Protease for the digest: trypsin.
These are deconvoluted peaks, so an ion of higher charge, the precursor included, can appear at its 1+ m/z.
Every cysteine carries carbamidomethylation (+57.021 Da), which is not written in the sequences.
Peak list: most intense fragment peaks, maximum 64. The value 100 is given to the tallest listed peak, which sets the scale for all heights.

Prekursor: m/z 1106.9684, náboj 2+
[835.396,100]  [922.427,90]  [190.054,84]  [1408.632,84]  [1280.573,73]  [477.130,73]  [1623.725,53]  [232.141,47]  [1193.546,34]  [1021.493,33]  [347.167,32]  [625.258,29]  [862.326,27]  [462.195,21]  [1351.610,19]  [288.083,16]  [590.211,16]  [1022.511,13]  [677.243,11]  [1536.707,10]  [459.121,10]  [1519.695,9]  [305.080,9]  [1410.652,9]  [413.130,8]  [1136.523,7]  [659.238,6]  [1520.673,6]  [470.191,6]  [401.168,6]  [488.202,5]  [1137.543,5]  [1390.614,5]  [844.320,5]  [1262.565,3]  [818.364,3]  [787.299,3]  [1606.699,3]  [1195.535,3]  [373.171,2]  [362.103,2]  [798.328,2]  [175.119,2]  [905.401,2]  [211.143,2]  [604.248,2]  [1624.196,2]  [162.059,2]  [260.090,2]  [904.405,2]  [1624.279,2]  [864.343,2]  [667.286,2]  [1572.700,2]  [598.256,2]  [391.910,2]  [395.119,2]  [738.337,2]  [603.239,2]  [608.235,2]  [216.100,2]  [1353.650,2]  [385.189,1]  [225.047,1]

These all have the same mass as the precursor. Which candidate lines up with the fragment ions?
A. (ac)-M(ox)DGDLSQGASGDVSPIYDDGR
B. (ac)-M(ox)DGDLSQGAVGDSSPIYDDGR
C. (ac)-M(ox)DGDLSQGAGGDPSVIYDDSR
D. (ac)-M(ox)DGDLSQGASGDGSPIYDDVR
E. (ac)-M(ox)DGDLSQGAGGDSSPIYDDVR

A, that is, (ac)-M(ox)DGDLSQGASGDVSPIYDDGR.

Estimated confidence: 99%
Peak identities: a1 (162.059); y1 (175.119); b1 (190.054); internal PI (211.143); internal SQ (216.100); y2 (232.141); internal SGD (260.090); internal DGD (288.083); b2 (305.080); y3 (347.167); b3 (362.103); internal GDLS (373.171); internal DGDL (401.168); b4-CH4SO (413.130); b4-H2O (459.121); y4 (462.195); b4 (477.130); b5 (590.211); y5-NH3 (608.235); y5 (625.258); b6-H2O (659.238); b6 (677.243); y6 (738.337); b7-H2O (787.299); b8-CH4SO (798.328); y7-NH3 (818.364); y7 (835.396); b8-H2O (844.320); b8 (862.326); y8-NH3 (905.401); y8 (922.427); y9 (1021.493); y10 (1136.523); y11 (1193.546); y12-H2O (1262.565); y12 (1280.573); y13 (1351.610); y14-H2O (1390.614); y14 (1408.632); y15 (1536.707); y16-NH3 (1606.699); y16 (1623.725)